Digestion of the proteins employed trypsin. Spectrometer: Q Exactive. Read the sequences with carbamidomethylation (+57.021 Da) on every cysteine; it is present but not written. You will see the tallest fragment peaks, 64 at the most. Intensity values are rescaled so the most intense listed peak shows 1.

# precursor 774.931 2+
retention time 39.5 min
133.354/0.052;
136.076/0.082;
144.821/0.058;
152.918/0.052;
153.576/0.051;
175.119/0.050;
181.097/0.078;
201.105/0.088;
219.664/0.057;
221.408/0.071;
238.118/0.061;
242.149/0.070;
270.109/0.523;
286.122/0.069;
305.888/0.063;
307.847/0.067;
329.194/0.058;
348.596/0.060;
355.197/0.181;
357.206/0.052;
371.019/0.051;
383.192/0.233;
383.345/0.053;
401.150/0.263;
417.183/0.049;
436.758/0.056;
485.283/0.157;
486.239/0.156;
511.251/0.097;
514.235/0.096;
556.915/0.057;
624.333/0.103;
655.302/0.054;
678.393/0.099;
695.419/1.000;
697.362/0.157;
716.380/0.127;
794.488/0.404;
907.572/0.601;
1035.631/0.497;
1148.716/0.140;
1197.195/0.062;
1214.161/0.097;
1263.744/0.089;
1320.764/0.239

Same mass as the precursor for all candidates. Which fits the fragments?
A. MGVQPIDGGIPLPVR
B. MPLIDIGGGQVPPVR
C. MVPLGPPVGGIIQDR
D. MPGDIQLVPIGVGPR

D, namely MPGDIQLVPIGVGPR. b and y ions matched: 1 for A, 3 for B, 1 for C and 13 for D.

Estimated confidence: high
Marked peaks:
y1	175.119
y3	329.194
y5	485.283
y7	695.419
y8	794.488
y9	907.572
y10	1035.631
y11	1148.716
y12	1263.744
y13	1320.764
b3	286.122
b4	401.150
b5	514.235
y7-NH3	678.393
a2	201.105
a5	486.239
int. IQ	242.149
int. PGD	270.109
int. PGDI	383.192
int. PGDIQ	511.251
int. PGDIQL	624.333